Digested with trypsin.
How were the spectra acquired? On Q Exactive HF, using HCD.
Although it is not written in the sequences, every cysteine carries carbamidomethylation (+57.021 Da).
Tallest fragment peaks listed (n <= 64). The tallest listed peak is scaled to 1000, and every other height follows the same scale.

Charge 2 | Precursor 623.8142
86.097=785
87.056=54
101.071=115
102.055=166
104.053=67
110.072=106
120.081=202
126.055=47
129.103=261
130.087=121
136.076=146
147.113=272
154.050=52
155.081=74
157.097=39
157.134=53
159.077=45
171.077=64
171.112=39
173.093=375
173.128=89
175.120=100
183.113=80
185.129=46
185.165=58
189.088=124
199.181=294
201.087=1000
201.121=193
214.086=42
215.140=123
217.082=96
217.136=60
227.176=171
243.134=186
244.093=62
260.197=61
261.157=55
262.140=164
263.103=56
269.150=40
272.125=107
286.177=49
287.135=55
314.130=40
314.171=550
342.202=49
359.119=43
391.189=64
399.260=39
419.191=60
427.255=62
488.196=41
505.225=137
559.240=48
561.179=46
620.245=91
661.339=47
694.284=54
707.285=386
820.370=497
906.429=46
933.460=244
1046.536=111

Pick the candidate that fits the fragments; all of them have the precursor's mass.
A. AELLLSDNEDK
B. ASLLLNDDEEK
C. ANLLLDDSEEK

AELLLSDNEDK, labeled A.

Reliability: 0.99
Assignments: 147.113 -> y1, 262.140 -> y2, 505.225 -> y4, 707.285 -> y6, 820.370 -> y7, 933.460 -> y8, 1046.536 -> y9, 201.087 -> b2, 314.171 -> b3, 427.255 -> b4, 129.103 -> y1-H2O, 130.087 -> y1-NH3, 488.196 -> y4-NH3, 173.093 -> a2, 286.177 -> a3, 399.260 -> a4, 199.181 -> internal LL-CO, 215.140 -> internal EL-CO, 227.176 -> internal LL, 243.134 -> internal EL, 244.093 -> internal NE, 359.119 -> internal DNE, 86.097 -> imm(L/I), 87.056 -> imm(N), 102.055 -> imm(E)